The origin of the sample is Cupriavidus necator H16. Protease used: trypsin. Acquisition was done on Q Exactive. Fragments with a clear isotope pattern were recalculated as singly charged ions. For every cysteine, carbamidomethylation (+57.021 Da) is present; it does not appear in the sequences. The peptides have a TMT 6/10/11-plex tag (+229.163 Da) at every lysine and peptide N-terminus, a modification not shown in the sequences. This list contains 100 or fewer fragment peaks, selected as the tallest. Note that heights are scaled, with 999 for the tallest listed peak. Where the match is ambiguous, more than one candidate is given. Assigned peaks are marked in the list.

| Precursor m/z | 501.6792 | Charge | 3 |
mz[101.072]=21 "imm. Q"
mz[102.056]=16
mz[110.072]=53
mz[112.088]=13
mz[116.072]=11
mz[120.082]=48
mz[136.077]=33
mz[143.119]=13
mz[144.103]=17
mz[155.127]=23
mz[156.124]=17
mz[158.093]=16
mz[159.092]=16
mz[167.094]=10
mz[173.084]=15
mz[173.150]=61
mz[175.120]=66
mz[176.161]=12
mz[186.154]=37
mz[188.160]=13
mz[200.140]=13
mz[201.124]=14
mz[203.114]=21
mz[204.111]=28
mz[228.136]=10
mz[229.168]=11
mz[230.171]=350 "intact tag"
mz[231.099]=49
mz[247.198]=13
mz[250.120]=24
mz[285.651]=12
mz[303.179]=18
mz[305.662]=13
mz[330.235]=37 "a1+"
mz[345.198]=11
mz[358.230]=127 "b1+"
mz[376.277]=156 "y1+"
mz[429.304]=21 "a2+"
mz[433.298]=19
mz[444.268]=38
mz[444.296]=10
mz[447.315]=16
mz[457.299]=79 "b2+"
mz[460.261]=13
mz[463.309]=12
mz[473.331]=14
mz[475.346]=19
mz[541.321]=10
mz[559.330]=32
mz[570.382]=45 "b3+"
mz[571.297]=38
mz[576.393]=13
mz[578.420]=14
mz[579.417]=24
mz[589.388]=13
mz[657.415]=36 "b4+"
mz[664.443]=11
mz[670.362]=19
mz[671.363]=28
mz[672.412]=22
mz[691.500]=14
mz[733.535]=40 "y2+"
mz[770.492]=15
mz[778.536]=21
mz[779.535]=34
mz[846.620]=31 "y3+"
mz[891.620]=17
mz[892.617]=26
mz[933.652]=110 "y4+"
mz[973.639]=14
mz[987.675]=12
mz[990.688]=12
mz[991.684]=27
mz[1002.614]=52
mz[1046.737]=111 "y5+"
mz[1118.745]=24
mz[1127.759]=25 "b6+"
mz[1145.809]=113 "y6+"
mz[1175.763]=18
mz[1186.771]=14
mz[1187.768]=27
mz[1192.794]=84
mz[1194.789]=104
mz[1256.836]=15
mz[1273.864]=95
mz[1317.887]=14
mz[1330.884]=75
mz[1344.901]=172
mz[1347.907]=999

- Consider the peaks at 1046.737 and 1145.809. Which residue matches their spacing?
  The two peaks differ by 99.072; this matches valine (V), residue mass 99.068.

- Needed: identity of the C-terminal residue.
  Lysine, written K.

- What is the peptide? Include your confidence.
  {"QVISIKK": "almost certain, 99%"}

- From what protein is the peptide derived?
  Nucleotide-binding protein H16_A3060 (H16_A3060, Q0K786), residues 92 to 98.

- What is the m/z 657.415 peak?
  At m/z 657.415 the ion is b4+, which denotes the first 4 residues (QVIS), charge 1+.

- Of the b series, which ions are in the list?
  b1, b2, b3, b4 and b6.